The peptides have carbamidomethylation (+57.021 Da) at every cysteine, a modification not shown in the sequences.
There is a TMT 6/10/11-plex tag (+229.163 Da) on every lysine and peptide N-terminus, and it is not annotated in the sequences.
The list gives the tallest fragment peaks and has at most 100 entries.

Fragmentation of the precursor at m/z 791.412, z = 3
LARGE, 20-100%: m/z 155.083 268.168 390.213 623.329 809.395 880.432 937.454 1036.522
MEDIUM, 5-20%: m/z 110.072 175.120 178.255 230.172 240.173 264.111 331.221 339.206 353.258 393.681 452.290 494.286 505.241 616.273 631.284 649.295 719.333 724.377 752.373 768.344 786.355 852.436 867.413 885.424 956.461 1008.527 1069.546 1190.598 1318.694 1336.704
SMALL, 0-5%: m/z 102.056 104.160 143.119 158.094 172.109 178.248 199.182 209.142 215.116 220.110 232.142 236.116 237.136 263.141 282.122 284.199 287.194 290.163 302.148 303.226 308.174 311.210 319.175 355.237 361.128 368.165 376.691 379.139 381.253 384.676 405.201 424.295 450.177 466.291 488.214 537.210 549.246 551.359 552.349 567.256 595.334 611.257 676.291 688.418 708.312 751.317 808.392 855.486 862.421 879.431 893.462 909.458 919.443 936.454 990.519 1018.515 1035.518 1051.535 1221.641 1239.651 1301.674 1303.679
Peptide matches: {"TYEEGAGVPGLIAVH(ox)QDASGR": "possible"}
Observed mass: 2371.214 Da
Assigned peaks:
102.056,immonium E
110.072,immonium H
155.083,internal PG
158.094,y1-NH3
175.120,y1
215.116,y2-NH3
230.172,cleaved tag
232.142,y2
268.168,internal PGL
282.122,internal H(ox)Q
284.199,internal GLI
302.148,y3-NH3
303.226,a1
319.175,y3
331.221,b1
355.237,internal GLIA
381.253,internal PGLI
384.676,y7-H2O^2
390.213,y4
393.681,y7^2
452.290,internal PGLIA
466.291,a2
488.214,y5-NH3
494.286,b2
505.241,y5
551.359,internal PGLIAV
595.334,a3
616.273,y6-NH3
623.329,b3
724.377,a4
752.373,b4
768.344,y7-H2O
786.355,y7
809.395,b5
852.436,a6
862.421,b6-H2O
867.413,y8-H2O
880.432,b6
885.424,y8
909.458,a7
919.443,b7-H2O
937.454,b7
956.461,y9
1008.527,a8
1018.515,b8-H2O
1036.522,b8
1051.535,y10-H2O
1069.546,y10
1190.598,b10
1221.641,y12-H2O
1239.651,y12
1303.679,b11
1318.694,y13-H2O
1336.704,y13

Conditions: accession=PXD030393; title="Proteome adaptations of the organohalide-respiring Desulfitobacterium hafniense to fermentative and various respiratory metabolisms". The sample derives from Desulfitobacterium hafniense DCB-2. Sample conditions: strain: DCB-2; material: cells; extract: OFF-Gel peptide fraction; fraction: 02. Digest: trypsin. Mass spectrometer Orbitrap Fusion Lumos, fragmentation HCD.